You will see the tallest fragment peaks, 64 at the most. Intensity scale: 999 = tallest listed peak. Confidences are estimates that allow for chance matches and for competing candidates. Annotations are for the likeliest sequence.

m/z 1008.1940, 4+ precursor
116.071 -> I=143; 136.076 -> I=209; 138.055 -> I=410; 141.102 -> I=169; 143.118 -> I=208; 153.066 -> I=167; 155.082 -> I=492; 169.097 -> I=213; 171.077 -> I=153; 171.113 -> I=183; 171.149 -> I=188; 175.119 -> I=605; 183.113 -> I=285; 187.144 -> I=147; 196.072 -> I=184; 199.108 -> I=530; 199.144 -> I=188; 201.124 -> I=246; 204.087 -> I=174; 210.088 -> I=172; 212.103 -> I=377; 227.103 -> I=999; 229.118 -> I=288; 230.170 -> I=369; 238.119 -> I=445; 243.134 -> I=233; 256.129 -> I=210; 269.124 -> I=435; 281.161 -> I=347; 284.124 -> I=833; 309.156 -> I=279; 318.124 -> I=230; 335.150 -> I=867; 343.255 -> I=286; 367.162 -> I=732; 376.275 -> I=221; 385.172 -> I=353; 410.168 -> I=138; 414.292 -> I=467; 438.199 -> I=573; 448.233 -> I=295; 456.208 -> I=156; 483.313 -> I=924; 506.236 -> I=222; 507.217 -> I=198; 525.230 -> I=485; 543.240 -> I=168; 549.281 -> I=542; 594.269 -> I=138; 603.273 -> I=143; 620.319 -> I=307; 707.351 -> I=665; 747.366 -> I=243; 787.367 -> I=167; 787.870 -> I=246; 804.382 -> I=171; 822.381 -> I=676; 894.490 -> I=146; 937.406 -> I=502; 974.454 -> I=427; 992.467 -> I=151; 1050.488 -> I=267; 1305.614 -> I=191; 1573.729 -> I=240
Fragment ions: nothing assigned
Proposed sequence: unknown
Precursor neutral mass: 4028.747 Da

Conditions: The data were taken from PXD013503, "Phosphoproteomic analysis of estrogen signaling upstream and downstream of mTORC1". Organism(s): Homo sapiens. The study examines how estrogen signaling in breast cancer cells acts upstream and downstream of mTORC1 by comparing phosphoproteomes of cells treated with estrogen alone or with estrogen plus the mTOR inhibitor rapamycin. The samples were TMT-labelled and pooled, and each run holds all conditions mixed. Conditions of this sample: strain: MCF-7; material: cells; mixed conditions: estrogen; estrogen plus rapamycin. The mass spectrometer used for acquisition was Q Exactive.